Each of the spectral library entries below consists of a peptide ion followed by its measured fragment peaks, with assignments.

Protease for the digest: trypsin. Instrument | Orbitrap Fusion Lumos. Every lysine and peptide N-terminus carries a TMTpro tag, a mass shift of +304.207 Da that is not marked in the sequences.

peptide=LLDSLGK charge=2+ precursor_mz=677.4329
226.819:11;
230.170:3;
232.176:5;
233.180:12;
251.204:1;
284.125:1;
304.232:1;
305.214:15 = whole tag;
323.226:1;
334.725:2;
348.205:2;
388.287:4;
390.303:12 = a1;
391.266:1;
418.297:37 = b1;
442.273:1;
451.319:13 = y1;
503.387:1 = a2;
508.340:31 = y2;
531.381:13 = b2;
531.428:1;
538.351:1;
547.321:1;
548.320:2;
552.330:1;
566.323:1;
621.424:10 = y3;
646.408:38 = b3;
662.351:1;
668.427:5 = p-H2O++;
705.447:2 = a4;
708.456:35 = y4;
713.393:3;
715.427:3 = b4-H2O;
733.440:17 = b4;
764.449:1;
775.433:2;
776.430:3;
818.529:6 = a5;
823.482:16 = y5;
826.476:2;
828.511:4 = b5-H2O;
846.524:17 = b5;
889.516:2;
903.544:8 = b6;
920.574:1;
921.556:4;
927.523:2;
936.566:23 = y6;
960.554:1;
961.548:2;
1031.591:1;
1033.582:2;
1049.651:8;
1121.687:8;
1174.708:4;
1175.704:9;
1192.721:56;
1193.720:100;
1197.731:24;
1221.717:3
Estimated confidence: firm

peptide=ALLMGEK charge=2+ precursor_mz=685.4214
225.042:1;
226.815:10;
226.831:5;
230.170:2;
232.177:9;
233.179:11;
239.094:2;
251.204:2;
291.181:1;
305.214:16 = whole tag;
348.256:11 = a1;
355.069:4;
359.027:8;
376.251:46 = b1;
388.287:4;
418.298:2;
429.088:2;
430.088:2;
451.319:23 = y1;
461.339:7 = a2;
476.247:2;
477.246:3;
481.258:1;
489.334:46 = b2;
574.424:6 = a3;
580.361:8 = y2;
602.418:47 = b3;
608.286:2;
612.299:1;
637.382:40 = y3;
676.416:3 = p-H2O++;
682.371:2;
705.464:3 = a4;
721.372:3;
733.459:25 = b4;
763.415:2;
768.423:33 = y4;
790.480:8 = b5;
833.454:2;
834.455:3;
881.507:21 = y5;
891.529:4 = a6;
904.494:1;
907.490:1;
919.521:16 = b6;
937.532:4;
976.534:2;
977.522:1;
979.528:2;
994.589:21 = y6;
1031.537:1;
1049.568:3;
1065.625:10;
1119.636:2;
1137.662:7;
1140.672:2;
1179.674:1;
1191.682:6;
1195.685:1;
1207.713:3;
1208.699:43;
1209.697:100;
1213.707:24;
1237.691:2
Estimated confidence: firm

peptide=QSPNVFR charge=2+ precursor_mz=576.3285
175.119:17 = y1;
212.103:5;
226.826:14;
230.170:10;
232.177:1;
233.178:5;
247.143:2;
266.148:1;
299.134:3;
305.161:5 = y2-NH3;
305.215:24 = whole tag;
311.171:8;
322.186:4 = y2;
348.255:4;
366.205:3;
370.207:3;
376.252:33;
388.288:26;
398.204:5;
404.226:2 = y3-NH3;
405.277:3 = a1;
405.312:2;
415.738:3;
421.254:3 = y3;
433.274:10 = b1;
451.318:2;
461.302:3;
477.300:28;
502.293:2 = b2-H2O;
505.295:100;
518.268:4 = y4-NH3;
520.306:23 = b2;
548.336:18;
561.320:2;
567.813:3 = p-NH3++;
572.318:3;
615.325:7 = y5-NH3;
632.352:10 = y5;
669.329:2;
702.356:3 = y6-NH3;
703.408:2 = a4;
719.382:11 = y6;
731.322:2;
731.401:25 = b4;
732.393:3;
745.310:2;
802.475:6 = a5;
816.397:2;
822.416:1;
830.474:10 = b5;
834.420:2;
847.434:3;
973.486:12;
977.501:6;
979.508:7;
990.512:99;
994.519:82;
996.531:48;
1018.510:6;
1022.510:6;
1024.507:1;
1025.527:6;
1156.053:2
Estimated confidence: firm

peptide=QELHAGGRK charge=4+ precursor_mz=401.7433
110.071:58 = imm(H);
175.119:6;
203.143:4 = y2+++;
209.104:8 = internal HA;
223.155:4 = internal LH-CO;
226.826:24;
230.170:4;
249.133:6;
251.150:7 = internal LH;
272.137:4;
289.163:9;
305.215:32 = whole tag;
310.525:30 = y6+++;
322.241:17;
360.199:25;
361.235:13 = y4++;
388.289:14;
391.222:24;
392.736:10;
396.755:72 = y5++;
405.278:7 = a1;
406.733:14 = b4++;
433.274:72 = b1;
451.320:11 = y1;
457.934:7;
465.285:50 = y6++;
497.259:15;
521.826:14 = y7++;
534.319:21 = a2;
546.267:5;
560.328:9;
561.326:11;
562.316:100 = b2;
566.349:5;
586.347:19 = y8++;
631.366:18;
632.361:19;
635.372:8;
637.383:12;
641.864:7;
647.407:13 = a3;
650.378:9;
675.401:41 = b3;
704.440:4 = y4-NH3;
739.389:6;
745.262:3;
752.401:3;
768.425:23;
772.428:6;
774.446:9;
775.447:10;
792.502:4 = y5;
800.947:3;
881.507:4;
887.528:3;
905.957:3;
1010.551:6;
1011.552:7;
1014.562:3;
1016.576:3;
1139.608:3;
1225.989:3;
1559.283:3
Estimated confidence: firm

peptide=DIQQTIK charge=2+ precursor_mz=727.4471
226.817:15;
226.834:4;
230.170:21;
233.181:9;
305.214:12 = whole tag;
348.257:3;
388.287:6;
418.299:3;
419.240:2;
420.242:74 = b1;
450.319:2;
451.321:70 = y1;
453.245:2;
505.331:8 = a2;
533.326:34 = b2;
550.352:3;
564.405:27 = y2;
633.388:8 = a3;
661.384:45 = b3;
665.452:44 = y3;
678.411:7;
718.442:14 = p-H2O++;
718.935:19 = p-NH3++;
761.446:8 = a4;
775.501:6 = y4-H2O;
776.485:10 = y4-NH3;
789.443:45 = b4;
793.511:27 = y4;
846.464:8;
848.459:2;
862.493:6 = a5;
872.480:16 = b5-H2O;
873.518:4;
879.536:4;
890.490:43 = b5;
903.555:5 = y5-H2O;
904.543:9 = y5-NH3;
921.569:23 = y5;
931.556:3;
959.550:5;
975.579:5 = a6;
985.563:21 = b6-H2O;
988.539:2;
1003.574:30 = b6;
1004.565:5;
1021.587:5;
1034.653:29 = y6;
1036.505:4;
1060.575:3;
1069.605:2;
1131.621:3;
1132.653:3;
1143.644:3;
1149.681:15;
1221.716:13;
1224.724:15;
1275.730:15;
1281.747:14;
1292.754:100;
1296.760:29;
1297.767:30;
1298.768:99;
1321.750:3;
1327.764:4
Estimated confidence: firm